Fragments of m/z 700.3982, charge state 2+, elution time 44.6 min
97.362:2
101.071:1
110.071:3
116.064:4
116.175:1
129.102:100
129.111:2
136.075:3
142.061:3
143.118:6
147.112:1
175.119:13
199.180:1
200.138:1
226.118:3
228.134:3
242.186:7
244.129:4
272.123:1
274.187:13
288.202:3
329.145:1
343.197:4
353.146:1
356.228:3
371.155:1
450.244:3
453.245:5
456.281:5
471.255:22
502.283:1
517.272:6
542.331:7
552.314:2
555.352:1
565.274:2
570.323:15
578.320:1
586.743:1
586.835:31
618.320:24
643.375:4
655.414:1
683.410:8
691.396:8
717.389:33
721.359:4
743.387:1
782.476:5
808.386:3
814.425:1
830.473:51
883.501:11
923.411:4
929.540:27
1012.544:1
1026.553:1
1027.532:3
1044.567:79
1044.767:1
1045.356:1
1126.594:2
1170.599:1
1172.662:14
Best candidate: GGIKDVLVTNEVR (0.99)
Modifications: none; Formula: C60H106N18O20; Intensity explained: 69%; Cleavages seen: 10 of 12; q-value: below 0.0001; Protein match: 3-hydroxy-D-aspartate aldolase (bhcC, A1B8Z1); Species: Paracoccus denitrificans; Observed mass: 1398.782 Da; Residues whose order the peaks leave open: N10-E11
Assignments: 175.12 -> y1; 274.19 -> y2; 517.27 -> y4; 618.32 -> y5; 717.39 -> y6; 830.47 -> y7; 929.54 -> y8; 1044.57 -> y9; 1172.66 -> y10; 586.84 -> y10(2+); 643.38 -> y11(2+); 228.13 -> b3; 356.23 -> b4; 471.26 -> b5; 570.32 -> b6; 683.41 -> b7; 782.48 -> b8; 1026.55 -> y9-H2O; 1027.53 -> y9-NH3; 578.32 -> y10-NH3(2+); 453.25 -> b5-H2O; 552.31 -> b6-H2O; 200.14 -> a3; 542.33 -> a6; 655.41 -> a7; 691.40 -> precursor-H2O(2+); 242.19 -> int IK; 244.13 -> int KD; 343.20 -> int KDV; 456.28 -> int IKDV
Further peaks fit a co-eluting peptide: LRMNIDASSSTDSGVDFGAR (3+), giving 450.24 -> y4; 565.27 -> y5; 721.36 -> y7; 743.39 -> b6; 814.43 -> b7

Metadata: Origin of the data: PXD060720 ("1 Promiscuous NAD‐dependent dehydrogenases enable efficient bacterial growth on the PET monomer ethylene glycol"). Taxon: Paracoccus denitrificans SD1. Experimental condition: material: cells. Cleavage enzyme: trypsin. Instrument used: Orbitrap Exploris 480. Fragmentation used: HCD.